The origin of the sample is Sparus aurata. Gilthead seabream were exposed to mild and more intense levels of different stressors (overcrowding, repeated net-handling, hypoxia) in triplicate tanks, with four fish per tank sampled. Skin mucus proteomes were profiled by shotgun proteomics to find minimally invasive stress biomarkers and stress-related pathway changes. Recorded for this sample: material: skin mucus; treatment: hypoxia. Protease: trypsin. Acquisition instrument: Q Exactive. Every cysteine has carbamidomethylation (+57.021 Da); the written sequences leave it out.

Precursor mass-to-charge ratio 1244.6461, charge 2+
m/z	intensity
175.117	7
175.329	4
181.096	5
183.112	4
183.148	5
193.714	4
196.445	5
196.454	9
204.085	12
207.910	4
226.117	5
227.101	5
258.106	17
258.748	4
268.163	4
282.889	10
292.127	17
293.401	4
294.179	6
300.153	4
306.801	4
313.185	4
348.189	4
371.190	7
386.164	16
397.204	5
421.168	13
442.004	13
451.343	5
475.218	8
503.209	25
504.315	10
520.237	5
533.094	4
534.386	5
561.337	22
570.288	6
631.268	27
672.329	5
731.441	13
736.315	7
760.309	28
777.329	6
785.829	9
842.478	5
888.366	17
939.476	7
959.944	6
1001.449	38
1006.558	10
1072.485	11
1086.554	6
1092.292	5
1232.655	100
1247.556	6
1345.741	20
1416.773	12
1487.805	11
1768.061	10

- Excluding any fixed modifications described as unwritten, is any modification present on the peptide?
  Yes. To be listed: cyclisation to pyroglutamate on the N-terminus.

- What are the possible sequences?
  (pyro)-QDIYQEQLAAIPEFQGLGPLFK
Probability: 99%

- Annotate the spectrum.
  227.101 int(PE)
258.106 int(QE)
268.163 int(LGP)
292.127 int(YQ)
294.179 y2
313.185 int(QLA)
371.190 int(EQL)
386.164 int(QEQ)
421.168 int(YQE)
475.218 a4
503.209 b4
504.315 y4
520.237 int(DIYQ)
561.337 y5
631.268 b5
672.329 int(PEFQGL)
731.441 y7
760.309 b6
842.478 y8-NH3
888.366 b7
1001.449 b8
1006.558 y9
1072.485 b9
1232.655 y11
1345.741 y12
1416.773 y13
1487.805 y14